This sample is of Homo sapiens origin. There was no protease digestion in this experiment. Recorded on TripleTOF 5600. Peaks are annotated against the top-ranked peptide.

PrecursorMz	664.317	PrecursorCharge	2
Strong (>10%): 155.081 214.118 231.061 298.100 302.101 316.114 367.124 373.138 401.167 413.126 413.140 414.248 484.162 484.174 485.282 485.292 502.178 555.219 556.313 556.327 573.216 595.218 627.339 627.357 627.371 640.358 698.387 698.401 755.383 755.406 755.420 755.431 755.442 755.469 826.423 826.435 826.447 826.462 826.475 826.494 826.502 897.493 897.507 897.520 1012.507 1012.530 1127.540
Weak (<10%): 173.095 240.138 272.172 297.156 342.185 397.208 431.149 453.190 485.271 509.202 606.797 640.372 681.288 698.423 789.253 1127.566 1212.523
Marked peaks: [(272.17, "y2"), (414.25, "y4"), (485.28, "y5"), (556.33, "y6"), (627.36, "y7"), (698.40, "y8"), (755.42, "y9"), (826.45, "y10"), (897.49, "y11"), (1012.51, "y12"), (1127.54, "y13"), (316.11, "b3"), (431.15, "b4"), (502.18, "b5"), (573.22, "b6"), (298.10, "b3-H2O"), (413.13, "b4-H2O"), (484.16, "b5-H2O"), (173.10, "a2"), (214.12, "int(AAA)"), (302.10, "int(ADD)"), (373.14, "int(ADDA)")]
Best candidate: EADDAAGAAAAAARP
Assignment confidence: secure, 99%
Next best: none found
Explained intensity: 37%
Bonds covered: 11 of 14
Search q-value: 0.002
Protein match: Junction-mediating and -regulatory protein (JMY, Q8N9B5)
Residues: 156-170
Protein's organism: Homo sapiens
Residues whose order the peaks leave open: E1-A2, R14-P15